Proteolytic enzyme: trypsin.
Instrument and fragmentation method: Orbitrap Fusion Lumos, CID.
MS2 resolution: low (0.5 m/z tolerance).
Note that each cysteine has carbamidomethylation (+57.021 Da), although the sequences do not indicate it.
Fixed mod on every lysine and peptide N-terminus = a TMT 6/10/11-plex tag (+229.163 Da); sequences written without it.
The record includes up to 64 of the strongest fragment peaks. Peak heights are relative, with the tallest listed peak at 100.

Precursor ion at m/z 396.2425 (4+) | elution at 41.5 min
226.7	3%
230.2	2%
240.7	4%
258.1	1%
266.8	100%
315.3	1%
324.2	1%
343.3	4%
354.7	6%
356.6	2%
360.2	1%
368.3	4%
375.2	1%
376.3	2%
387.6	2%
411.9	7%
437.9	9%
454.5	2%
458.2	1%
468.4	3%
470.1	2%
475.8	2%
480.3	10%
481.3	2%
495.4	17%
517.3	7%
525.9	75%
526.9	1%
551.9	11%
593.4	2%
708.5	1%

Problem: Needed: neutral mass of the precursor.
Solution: The m/z less the proton mass (1.00728), all multiplied by 4, is 1580.941 Da.

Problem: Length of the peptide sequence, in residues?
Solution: Its length is 9 residues.

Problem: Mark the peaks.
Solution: y2^2 (266.8), y5^2 (437.9), y6^2 (495.4), y7^2 (551.9), y7^3 (368.3), b1 (343.3), b2 (480.3), b2^2 (240.7), b4^2 (354.7), b5^2 (411.9), b6^2 (468.4), b7^2 (525.9), b2 13C (481.3)

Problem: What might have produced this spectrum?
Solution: IHLDNLDKR (almost certain)